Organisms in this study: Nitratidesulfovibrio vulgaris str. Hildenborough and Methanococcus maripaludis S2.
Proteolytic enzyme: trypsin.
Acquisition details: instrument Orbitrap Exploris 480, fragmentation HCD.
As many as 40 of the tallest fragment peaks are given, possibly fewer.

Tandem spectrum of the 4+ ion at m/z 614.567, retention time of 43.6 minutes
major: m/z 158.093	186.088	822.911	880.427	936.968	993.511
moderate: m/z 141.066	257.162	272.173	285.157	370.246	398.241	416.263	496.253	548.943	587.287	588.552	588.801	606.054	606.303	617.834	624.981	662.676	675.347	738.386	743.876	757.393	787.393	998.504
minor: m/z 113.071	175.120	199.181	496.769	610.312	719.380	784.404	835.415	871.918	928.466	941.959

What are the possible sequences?
NAGGGLLLDASHDLEAAYRDLGAR
Chance of being right: 0.99

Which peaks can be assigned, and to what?
* 158.093 = a2
* 175.120 = y1
* 186.088 = b2
* 285.157 = int(GGGL)
* 416.263 = y4
* 496.253 = y13^3+
* 496.769 = y9^2+
* 548.943 = y15^3+
* 587.287 = y16^3+
* 610.312 = precursor-17^4+
* 617.834 = y11^2+
* 624.981 = y17^3+
* 662.676 = y18^3+
* 675.347 = y12^2+
* 719.380 = y20^3+
* 738.386 = y21^3+
* 743.876 = y13^2+
* 757.393 = y22^3+
* 787.393 = y14^2+
* 822.911 = y15^2+
* 871.918 = y16-17^2+
* 880.427 = y16^2+
* 936.968 = y17^2+
* 993.511 = y18^2+

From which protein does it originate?
Iron-sulfur cluster-binding/ATPase domain protein (DVU_2104, Q72A93, Nitratidesulfovibrio vulgaris), residues 270 to 293.